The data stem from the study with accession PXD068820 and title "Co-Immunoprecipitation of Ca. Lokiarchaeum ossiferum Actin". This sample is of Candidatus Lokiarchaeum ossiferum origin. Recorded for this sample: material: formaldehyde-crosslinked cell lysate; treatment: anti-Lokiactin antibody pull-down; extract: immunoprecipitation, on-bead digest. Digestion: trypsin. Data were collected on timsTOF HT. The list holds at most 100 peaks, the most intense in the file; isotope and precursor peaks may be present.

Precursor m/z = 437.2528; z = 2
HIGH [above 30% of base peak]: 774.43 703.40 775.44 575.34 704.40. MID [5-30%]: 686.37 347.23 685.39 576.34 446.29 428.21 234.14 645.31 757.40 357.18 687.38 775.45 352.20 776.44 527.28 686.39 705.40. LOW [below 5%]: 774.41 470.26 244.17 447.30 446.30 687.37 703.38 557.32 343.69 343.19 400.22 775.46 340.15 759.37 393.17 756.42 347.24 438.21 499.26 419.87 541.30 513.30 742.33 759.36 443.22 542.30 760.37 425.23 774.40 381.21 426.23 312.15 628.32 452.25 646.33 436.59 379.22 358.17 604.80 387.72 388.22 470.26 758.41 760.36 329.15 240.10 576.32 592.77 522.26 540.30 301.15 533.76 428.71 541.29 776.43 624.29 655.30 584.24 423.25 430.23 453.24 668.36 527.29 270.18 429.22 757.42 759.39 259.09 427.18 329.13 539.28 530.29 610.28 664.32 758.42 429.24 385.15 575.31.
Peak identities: 234.14 -> y2; 329.15 -> internal-AQE; 343.19 -> y6-H2O++; 343.69 -> y6-NH3++; 347.23 -> y3; 352.20 -> y6++; 357.18 -> internal-QEV; 387.72 -> y7++; 388.22 -> y7++ isotope; 428.21 -> b4; 429.24 -> internal-EVIS; 446.29 -> y4; 470.26 -> internal-QEVI; 527.28 -> b5; 557.32 -> y5-H2O; 575.34 -> y5; 576.34 -> y5 isotope; 685.39 -> y6-H2O; 686.37 -> y6-NH3; 686.39 -> y6-H2O isotope; 687.37 -> y6-NH3 isotope; 703.40 -> y6; 704.40 -> y6 isotope; 705.40 -> y6 2nd isotope; 756.42 -> y7-H2O; 757.40 -> y7-NH3; 757.42 -> y7-H2O isotope; 758.41 -> y7-NH3 isotope; 758.42 -> y7-H2O 2nd isotope; 774.43 -> y7; 775.44 -> y7 isotope
Interpretation: VAQEVISK [0.99]
Molecular formula: C38H68N10O13; Monoisotopic mass: 872.4967 Da; Matched intensity: 71%; Cleavages seen: 6 of 7; Protein's organism: Candidatus Lokiarchaeum; Neutral mass: 872.491 Da; Residues the ladder does not order: S7-K8